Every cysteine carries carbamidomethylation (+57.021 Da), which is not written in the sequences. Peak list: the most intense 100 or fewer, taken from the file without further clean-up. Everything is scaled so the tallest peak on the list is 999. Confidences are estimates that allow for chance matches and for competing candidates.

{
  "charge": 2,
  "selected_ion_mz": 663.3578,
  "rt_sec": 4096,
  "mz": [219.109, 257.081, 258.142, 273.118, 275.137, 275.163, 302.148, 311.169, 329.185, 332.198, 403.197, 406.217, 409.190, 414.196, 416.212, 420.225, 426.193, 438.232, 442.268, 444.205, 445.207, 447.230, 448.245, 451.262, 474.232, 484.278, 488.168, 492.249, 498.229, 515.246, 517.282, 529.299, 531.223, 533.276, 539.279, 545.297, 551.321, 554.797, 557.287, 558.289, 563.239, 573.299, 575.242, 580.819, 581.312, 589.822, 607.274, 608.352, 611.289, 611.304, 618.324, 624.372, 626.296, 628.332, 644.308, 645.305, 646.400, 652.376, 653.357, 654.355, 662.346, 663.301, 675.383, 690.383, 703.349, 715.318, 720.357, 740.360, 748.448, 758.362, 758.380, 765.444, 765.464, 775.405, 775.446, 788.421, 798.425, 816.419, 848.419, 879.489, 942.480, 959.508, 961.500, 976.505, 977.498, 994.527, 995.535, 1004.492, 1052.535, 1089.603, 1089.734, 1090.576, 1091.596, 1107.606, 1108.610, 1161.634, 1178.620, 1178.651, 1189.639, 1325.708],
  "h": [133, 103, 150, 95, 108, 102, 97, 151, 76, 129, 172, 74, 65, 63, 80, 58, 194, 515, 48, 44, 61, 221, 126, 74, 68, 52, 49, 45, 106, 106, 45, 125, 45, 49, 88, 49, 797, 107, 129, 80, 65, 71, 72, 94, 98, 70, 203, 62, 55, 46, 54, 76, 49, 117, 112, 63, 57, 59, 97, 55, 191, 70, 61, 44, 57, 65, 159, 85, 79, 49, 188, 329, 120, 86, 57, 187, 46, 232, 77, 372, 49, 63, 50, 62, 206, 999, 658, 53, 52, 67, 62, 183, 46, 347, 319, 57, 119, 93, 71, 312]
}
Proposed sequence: FALDNTLLYQK
Est. probability: 0.99
Modified residues: none; Share of listed intensity explained: 54%; Precursor neutral mass: 1324.701 Da; Residues the ladder does not order: T6-L7, Y9-K11
Labelled peaks:
| m/z | ion |
|---|---|
| 219.11 | b2 |
| 258.14 | y2-NH3 |
| 329.19 | internal NTL |
| 332.20 | b3 |
| 420.23 | y3-H2O |
| 438.23 | y3 |
| 442.27 | internal NTLL |
| 447.23 | b4 |
| 545.30 | y9-H2O 2+ |
| 551.32 | y4 |
| 580.82 | y10-H2O 2+ |
| 581.31 | y10-NH3 2+ |
| 589.82 | y10 2+ |
| 644.31 | b6-H2O |
| 645.31 | b6-H2O isotope |
| 758.38 | b7-NH3 |
| 765.44 | y6 |
| 775.41 | b7 |
| 879.49 | y7 |
| 976.51 | y8-H2O |
| 977.50 | y8-NH3 |
| 994.53 | y8 |
| 995.54 | y8 isotope |
| 1089.60 | y9-H2O |
| 1090.58 | y9-NH3 |
| 1107.61 | y9 |
| 1108.61 | y9 isotope |
| 1161.63 | y10-NH3 |
| 1178.65 | y10 |
| 1325.71 | precursor |

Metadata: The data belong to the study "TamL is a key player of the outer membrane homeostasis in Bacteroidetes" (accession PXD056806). Sample organism: Flavobacterium johnsoniae. Recorded for this sample: medium: CYE medium. The protein sample was treated with trypsin for digestion. Data acquired on timsTOF Pro.